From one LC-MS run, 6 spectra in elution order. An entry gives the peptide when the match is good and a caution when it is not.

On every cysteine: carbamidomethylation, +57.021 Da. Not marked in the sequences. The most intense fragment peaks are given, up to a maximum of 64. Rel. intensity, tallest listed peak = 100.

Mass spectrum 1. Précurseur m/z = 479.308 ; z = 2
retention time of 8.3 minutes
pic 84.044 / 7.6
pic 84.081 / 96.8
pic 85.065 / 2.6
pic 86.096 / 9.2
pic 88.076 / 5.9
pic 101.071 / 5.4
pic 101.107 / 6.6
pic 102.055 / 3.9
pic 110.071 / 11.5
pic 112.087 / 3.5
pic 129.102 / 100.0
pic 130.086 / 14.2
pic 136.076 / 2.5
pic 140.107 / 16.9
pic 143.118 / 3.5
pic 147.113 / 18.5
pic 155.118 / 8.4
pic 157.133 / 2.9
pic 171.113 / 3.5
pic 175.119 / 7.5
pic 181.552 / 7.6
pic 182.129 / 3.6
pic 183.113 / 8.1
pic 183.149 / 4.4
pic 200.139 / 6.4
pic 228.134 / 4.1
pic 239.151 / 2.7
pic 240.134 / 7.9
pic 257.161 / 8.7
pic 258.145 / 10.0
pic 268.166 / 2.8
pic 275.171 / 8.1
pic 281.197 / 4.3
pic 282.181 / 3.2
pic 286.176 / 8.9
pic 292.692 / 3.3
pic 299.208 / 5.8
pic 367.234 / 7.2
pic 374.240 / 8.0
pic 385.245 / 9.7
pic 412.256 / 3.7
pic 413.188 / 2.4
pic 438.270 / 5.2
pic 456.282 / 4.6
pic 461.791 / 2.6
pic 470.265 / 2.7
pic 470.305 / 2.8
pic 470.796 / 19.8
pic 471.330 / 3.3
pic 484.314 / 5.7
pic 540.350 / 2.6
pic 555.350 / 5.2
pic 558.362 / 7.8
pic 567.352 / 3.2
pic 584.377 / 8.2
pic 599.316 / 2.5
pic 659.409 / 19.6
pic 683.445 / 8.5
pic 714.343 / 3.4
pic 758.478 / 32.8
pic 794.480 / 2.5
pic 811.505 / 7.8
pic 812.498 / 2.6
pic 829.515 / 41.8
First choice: KAVTK(+56.03)VQK [90%]
Identified fragments:
  147.113 y1
  275.171 y2
  374.240 y3
  558.362 y4
  659.409 y5
  758.478 y6
  829.515 y7
  200.139 b2
  299.208 b3
  584.377 b5
  292.692 b5^2
  683.445 b6
  811.505 b7
  129.102 y1-H2O
  130.086 y1-NH3
  257.161 y2-H2O
  258.145 y2-NH3
  540.350 y4-H2O
  182.129 b2-H2O
  183.113 b2-NH3
  281.197 b3-H2O
  282.181 b3-NH3
  567.352 b5-NH3
  794.480 b7-NH3
  101.107 a1
  470.305 precursor-H2O^2
  470.796 precursor-NH3^2
  367.234 internal VTK(+56.03)-H2O
  385.245 internal VTK(+56.03)
  412.256 internal K(+56.03)VQ
  456.282 internal AVTK(+56.03)
  484.314 internal VTK(+56.03)V
  84.044 Imm-Q-NH3
  84.081 Imm-K-NH3
  101.071 Imm-Q

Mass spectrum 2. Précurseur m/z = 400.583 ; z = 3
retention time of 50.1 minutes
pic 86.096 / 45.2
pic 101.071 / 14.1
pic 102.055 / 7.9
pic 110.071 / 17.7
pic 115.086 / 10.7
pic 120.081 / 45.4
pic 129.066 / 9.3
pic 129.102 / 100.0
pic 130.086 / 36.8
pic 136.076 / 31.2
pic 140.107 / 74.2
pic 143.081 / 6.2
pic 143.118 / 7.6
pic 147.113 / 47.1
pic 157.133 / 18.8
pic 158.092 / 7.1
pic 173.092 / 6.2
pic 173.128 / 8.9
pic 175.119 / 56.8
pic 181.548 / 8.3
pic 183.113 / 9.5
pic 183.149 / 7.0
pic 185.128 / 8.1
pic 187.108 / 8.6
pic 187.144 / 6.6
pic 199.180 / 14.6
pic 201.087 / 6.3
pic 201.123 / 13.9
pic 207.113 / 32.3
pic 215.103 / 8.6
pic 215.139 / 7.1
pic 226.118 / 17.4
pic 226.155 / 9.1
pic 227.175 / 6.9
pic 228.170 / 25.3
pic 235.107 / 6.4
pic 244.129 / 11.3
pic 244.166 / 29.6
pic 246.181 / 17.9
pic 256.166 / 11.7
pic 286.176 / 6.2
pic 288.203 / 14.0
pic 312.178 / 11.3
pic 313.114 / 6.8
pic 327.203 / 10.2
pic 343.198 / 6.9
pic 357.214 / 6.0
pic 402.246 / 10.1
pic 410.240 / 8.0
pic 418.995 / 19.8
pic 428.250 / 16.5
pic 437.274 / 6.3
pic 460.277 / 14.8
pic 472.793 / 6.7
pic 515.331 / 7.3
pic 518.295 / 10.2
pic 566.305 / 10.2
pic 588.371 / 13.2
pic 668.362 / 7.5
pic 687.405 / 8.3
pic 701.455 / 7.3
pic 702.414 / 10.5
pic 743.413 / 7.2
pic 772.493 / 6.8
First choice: K(+56.03)AATALKDVVK [75%]; else (+56.03)-KAATALKDVVK [15%]
Identified fragments, assuming the first:
  147.113 y1
  246.181 y2
  173.128 y3^2
  460.277 y4
  588.371 y5
  701.455 y6
  772.493 y7
  437.274 y8^2
  472.793 y9^2
  256.166 b2
  327.203 b3
  428.250 b4
  129.102 y1-H2O
  130.086 y1-NH3
  286.176 y5-NH3^2
  410.240 b4-H2O
  157.133 a1
  228.170 a2
  226.118 internal AAT-H2O
  244.129 internal AAT
  343.198 internal KDV
  357.214 internal LKD
  86.096 Imm-L/I

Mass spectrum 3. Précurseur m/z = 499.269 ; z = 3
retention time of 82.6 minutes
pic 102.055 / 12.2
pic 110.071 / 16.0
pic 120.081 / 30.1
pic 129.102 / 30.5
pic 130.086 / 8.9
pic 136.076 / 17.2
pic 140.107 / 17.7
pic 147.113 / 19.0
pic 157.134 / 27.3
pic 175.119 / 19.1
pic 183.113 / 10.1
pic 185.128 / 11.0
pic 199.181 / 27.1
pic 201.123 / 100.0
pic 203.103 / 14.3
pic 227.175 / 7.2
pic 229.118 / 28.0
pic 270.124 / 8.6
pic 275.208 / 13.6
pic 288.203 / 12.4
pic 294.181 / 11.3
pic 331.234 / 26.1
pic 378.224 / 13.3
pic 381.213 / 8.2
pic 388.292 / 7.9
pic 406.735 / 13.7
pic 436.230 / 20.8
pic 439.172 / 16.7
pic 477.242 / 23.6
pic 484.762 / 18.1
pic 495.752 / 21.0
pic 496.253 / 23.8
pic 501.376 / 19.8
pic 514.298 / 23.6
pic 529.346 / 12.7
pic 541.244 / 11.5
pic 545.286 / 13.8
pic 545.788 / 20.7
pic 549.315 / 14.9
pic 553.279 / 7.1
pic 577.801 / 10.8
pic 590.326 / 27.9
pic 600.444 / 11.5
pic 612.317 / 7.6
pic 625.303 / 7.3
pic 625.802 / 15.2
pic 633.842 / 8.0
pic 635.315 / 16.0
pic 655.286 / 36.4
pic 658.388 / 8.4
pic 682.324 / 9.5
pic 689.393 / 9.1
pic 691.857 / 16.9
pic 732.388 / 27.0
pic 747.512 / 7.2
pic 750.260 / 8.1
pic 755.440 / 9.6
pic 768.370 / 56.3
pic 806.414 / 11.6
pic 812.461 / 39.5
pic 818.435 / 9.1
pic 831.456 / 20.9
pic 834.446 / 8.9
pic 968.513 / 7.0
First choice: ILDWHVANTDK(+56.03)K [80%]; else something else [20%]
Identified fragments:
  147.113 y1
  331.234 y2
  732.388 y6
  831.456 y7
  968.513 y8
  484.762 y8^2
  577.801 y9^2
  635.315 y10^2
  691.857 y11^2
  227.175 b2
  129.102 y1-H2O
  130.086 y1-NH3
  199.181 a2
  110.071 Imm-H

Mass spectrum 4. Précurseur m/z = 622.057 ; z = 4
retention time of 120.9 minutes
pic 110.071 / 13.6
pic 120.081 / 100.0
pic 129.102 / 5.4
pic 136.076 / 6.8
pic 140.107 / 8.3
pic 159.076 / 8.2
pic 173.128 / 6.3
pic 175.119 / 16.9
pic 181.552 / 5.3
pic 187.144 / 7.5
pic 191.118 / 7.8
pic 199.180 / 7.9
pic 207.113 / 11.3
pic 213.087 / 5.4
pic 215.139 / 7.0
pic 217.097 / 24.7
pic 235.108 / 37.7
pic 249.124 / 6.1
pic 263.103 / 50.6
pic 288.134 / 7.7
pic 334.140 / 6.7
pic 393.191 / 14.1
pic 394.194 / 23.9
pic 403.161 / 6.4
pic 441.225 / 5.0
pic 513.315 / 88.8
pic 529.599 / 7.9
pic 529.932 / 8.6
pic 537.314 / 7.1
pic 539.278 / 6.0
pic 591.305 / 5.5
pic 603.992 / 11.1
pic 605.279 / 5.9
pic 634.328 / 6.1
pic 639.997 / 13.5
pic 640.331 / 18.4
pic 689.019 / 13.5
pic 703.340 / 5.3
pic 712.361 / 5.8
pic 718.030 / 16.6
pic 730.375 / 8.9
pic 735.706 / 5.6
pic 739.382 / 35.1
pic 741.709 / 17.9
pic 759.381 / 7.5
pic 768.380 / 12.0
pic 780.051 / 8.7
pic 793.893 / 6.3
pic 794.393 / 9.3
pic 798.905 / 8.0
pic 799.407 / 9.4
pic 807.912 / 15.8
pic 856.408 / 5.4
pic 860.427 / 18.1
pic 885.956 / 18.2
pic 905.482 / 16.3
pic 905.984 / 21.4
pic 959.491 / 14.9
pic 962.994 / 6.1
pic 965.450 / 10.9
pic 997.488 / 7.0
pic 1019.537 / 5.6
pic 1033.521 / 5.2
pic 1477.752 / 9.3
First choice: FDASFFGVHPK(+56.03)QAHTMDPQLR [85%]; else something else [15%]
Identified fragments:
  175.119 y1
  513.315 y4
  759.381 y6
  860.427 y7
  997.488 y8
  1477.752 y12
  739.382 y12^2
  807.912 y13^2
  885.956 y15^2
  959.491 y16^2
  639.997 y16^3
  689.019 y17^3
  718.030 y18^3
  741.709 y19^3
  780.051 y20^3
  263.103 b2
  334.140 b3
  730.375 y12-H2O^2
  798.905 y13-H2O^2
  403.161 b4-H2O
  235.108 a2
  159.076 internal AS
  213.087 internal DP
  441.225 internal FGVH
  110.071 Imm-H
  120.081 Imm-F
  640.331 y16^3 isotope
  799.407 y13-H2O^2 isotope

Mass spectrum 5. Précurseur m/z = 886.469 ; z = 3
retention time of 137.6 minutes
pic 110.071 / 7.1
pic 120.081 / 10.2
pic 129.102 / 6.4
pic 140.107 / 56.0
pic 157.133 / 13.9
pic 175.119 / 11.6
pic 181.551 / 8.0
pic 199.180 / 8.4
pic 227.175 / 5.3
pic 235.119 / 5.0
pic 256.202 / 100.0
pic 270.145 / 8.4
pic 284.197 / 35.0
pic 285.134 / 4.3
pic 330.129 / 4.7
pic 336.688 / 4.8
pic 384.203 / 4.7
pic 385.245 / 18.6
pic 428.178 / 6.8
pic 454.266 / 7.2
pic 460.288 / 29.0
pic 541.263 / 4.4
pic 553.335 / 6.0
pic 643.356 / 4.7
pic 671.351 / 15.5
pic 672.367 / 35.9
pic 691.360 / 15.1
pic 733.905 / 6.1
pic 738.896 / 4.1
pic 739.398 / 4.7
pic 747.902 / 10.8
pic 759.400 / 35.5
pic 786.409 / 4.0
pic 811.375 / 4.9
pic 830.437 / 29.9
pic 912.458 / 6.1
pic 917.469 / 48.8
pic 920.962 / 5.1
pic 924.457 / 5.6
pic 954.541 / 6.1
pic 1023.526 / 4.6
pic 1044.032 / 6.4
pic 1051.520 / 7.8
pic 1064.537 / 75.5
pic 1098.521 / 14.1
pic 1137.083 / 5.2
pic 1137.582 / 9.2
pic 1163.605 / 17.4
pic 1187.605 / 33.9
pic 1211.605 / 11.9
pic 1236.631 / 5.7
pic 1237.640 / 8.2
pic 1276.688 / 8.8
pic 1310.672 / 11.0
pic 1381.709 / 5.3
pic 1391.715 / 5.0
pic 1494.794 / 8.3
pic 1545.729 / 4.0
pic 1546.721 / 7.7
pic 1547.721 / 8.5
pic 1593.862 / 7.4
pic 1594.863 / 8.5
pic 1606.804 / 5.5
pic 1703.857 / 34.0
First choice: K(+56.03)VTSVVFHPSQDLVFSASPDATIR [90%]
Identified fragments:
  175.119 y1
  460.288 y4
  672.367 y6
  336.688 y6^2
  759.400 y7
  830.437 y8
  917.469 y9
  1064.537 y10
  1163.605 y11
  1276.688 y12
  1391.715 y13
  1606.804 y15
  1703.857 y16
  920.962 y17^2
  1044.032 y19^2
  1137.083 y21^2
  1187.605 y22^2
  284.197 b2
  385.245 b3
  954.541 b8
  1381.709 b12
  691.360 b12^2
  1494.794 b13
  747.902 b13^2
  1593.862 b14
  912.458 y17-NH3^2
  454.266 b4-H2O
  553.335 b5-H2O
  738.896 b13-H2O^2
  157.133 a1
  256.202 a2
  235.119 internal HP
  285.134 internal FH
  384.203 internal VFH
  428.178 internal PSQD
  541.263 internal PSQDL
  110.071 Imm-H
  120.081 Imm-F
  739.398 b13-H2O^2 isotope
  1137.582 y21^2 isotope
  1594.863 b14 isotope

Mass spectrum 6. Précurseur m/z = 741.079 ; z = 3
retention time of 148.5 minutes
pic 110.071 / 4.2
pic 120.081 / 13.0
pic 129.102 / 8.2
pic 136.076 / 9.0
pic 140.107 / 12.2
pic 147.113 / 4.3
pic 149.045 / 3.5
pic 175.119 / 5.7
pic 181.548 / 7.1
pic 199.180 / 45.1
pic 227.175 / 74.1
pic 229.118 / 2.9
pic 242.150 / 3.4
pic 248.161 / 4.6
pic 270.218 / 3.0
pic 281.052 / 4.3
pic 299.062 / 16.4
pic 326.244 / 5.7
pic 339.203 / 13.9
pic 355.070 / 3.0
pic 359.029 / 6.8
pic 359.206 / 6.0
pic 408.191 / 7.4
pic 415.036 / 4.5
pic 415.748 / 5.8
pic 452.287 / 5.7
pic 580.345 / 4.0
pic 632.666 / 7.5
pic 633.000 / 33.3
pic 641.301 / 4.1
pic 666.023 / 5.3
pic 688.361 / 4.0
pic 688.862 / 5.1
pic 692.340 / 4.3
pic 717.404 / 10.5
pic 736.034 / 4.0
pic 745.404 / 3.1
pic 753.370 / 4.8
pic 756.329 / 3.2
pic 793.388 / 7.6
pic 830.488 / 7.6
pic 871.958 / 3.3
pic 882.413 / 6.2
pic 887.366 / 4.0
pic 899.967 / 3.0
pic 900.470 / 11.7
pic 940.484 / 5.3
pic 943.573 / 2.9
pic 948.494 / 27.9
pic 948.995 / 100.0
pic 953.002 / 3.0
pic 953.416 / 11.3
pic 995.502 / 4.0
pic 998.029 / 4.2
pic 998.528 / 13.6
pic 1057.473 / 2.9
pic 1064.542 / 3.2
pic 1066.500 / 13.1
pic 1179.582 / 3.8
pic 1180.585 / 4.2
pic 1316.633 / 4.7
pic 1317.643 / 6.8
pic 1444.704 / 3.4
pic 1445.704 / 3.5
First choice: LLVPGK(+56.03)IQHILCTGNLCTK [90%]
Identified fragments:
  147.113 y1
  248.161 y2
  408.191 y3
  692.340 y6
  793.388 y7
  953.416 y8
  1066.500 y9
  1179.582 y10
  1316.633 y11
  1444.704 y12
  899.967 y15^2
  948.494 y16^2
  632.666 y16^3
  998.029 y17^2
  227.175 b2
  326.244 b3
  129.102 y1-H2O
  199.180 a2
  339.203 internal PGK(+56.03)
  452.287 internal PGK(+56.03)I
  580.345 internal PGK(+56.03)IQ
  717.404 internal PGK(+56.03)IQH
  110.071 Imm-H
  1180.585 y10 isotope
  1317.643 y11 isotope
  1445.704 y12 isotope

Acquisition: Organisms in this study: Escherichia coli and Homo sapiens. The sample: strain: A549; material: cells; treatment: no fixation; dose: 1 mM labeling reagent; time: 30 min labeling; medium: Ham's F-12K with 10% FBS. The digest was prepared with trypsin. Acquisition: HCD on Orbitrap Eclipse.